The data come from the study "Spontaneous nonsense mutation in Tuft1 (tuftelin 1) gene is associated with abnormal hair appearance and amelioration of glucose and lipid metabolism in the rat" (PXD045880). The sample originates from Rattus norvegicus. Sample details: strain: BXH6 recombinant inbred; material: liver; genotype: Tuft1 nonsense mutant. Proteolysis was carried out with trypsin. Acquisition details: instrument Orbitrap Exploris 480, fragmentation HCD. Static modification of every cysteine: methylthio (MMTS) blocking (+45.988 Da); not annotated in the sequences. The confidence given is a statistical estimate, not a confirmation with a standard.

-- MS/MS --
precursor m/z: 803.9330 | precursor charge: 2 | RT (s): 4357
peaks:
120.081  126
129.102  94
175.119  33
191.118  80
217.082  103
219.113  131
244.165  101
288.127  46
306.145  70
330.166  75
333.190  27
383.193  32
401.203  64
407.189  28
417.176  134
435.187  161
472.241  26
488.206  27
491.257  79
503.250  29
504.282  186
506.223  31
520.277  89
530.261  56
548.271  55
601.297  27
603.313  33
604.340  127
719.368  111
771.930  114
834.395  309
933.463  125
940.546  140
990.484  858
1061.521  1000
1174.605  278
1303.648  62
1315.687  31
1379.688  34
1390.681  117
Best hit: KVEYM[Oxidation]PLLEEALR (prob. 90%)
Formula: C72H119N17O22S
Calculated monoisotopic mass: 1605.8436 Da
Mass error: +4.9 ppm
Cleavages seen: 4 of 12
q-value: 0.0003
From protein: Acyl-CoA synthetase short-chain family member 3, mitochondrial (Acss3, A0A0G2K047)
Protein positions: 227-239
Order not fixed by the main ion series: K1-V2, E3-Y4, P6-L12
Identified fragments:
mz,ion
175.119,y1
503.250,b4-17
520.277,b4
603.313,b5-64
771.930,parent-64^2+
940.546,y8
1315.687,y11-64
1379.688,y11
Apparently also in the isolation window: FASEIAGVDDLGTTGR (2+, m/z 804.90): b2 219.113, b3 306.145, y3 333.190, b4 435.187, y5 491.257, b5 548.271, y6 604.340, y7 719.368, y8 834.395, y9 933.463, y10 990.484, y11 1061.521, y12 1174.605, y13 1303.648, y14 1390.681